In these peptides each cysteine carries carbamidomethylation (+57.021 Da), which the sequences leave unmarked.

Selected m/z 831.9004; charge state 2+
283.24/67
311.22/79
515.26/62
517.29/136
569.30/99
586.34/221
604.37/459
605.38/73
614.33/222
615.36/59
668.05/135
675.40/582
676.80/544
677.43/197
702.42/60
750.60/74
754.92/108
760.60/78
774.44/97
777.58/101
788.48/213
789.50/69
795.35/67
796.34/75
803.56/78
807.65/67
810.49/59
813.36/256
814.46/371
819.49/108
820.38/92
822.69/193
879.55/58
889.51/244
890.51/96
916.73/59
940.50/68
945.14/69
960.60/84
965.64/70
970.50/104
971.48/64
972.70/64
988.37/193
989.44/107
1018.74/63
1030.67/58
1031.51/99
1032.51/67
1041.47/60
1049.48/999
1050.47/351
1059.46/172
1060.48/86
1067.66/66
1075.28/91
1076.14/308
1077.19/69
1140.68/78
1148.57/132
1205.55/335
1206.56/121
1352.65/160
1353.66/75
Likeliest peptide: YFFGVCTLASNLDR (confidence 0.99)
Monoisotopic mass: 1661.7872 Da
Precursor error: -0.6 ppm
Bond coverage: 10 of 13
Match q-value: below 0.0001
Measured neutral mass: 1661.786 Da
Order not fixed by the main ion series: N11-R14
Peak identities:
517.29,y4
604.37,y5 +S
675.40,y6 +A
788.48,y7 +L
889.51,y8 +T
1049.48,y9 +C
1148.57,y10 +V
1205.55,y11 +G
1352.65,y12 +F
676.80,y12^2+
750.60,y13^2+ +F
311.22,b2 +YF
515.26,b4 +FG
614.33,b5 +V
774.44,b6 +C
988.37,b8 +TL
1059.46,b9 +A
668.05,y12-18^2+
970.50,b8-18
1041.47,b9-18
283.24,a2
586.34,a5 or y5-18
1031.51,y9-18 or a9
605.38,y5 isotope
615.36,b5 isotope
789.50,y7 isotope
890.51,y8 isotope
989.44,b8 isotope
1050.47,y9 isotope
1060.48,b9 isotope
1206.56,y11 isotope
1353.66,y12 isotope

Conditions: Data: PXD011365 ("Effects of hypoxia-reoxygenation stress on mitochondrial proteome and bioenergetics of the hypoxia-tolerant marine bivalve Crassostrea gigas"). Species: Magallana gigas. Digestion enzyme: trypsin. Fragment m/z values are accurate only to about 0.5.